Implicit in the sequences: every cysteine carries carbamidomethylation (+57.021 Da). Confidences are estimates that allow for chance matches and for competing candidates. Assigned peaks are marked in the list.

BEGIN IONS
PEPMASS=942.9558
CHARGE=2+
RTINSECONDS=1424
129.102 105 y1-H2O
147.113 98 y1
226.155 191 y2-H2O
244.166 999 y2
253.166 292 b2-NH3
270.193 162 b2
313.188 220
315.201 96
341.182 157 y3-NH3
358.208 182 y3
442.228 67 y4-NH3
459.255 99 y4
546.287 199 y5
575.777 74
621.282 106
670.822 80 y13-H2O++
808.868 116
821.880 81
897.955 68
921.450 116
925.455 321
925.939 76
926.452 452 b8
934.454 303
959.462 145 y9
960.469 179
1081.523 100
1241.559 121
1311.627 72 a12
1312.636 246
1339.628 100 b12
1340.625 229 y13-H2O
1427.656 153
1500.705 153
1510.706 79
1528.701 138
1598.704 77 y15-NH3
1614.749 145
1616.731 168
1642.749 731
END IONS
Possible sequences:
- IRPCPSTNPGCVSTNPK - 90%
PTMs: only the fixed ones
Monoisotopic mass: 1883.8982 Da
Matched intensity: 49%
Bond coverage: 7 of 16
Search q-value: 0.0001
Taxon: Pisum sativum
Observed mass: 1883.897 Da

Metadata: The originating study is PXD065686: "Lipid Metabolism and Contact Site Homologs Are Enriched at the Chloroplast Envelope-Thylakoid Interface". This sample is of Lathyrus oleraceus origin. Recorded for this sample: material: chloroplast membrane fraction; extract: sucrose gradient membrane fraction, in-gel tryptic digest. The peptides come from proteins digested with trypsin. MS used: Orbitrap Eclipse.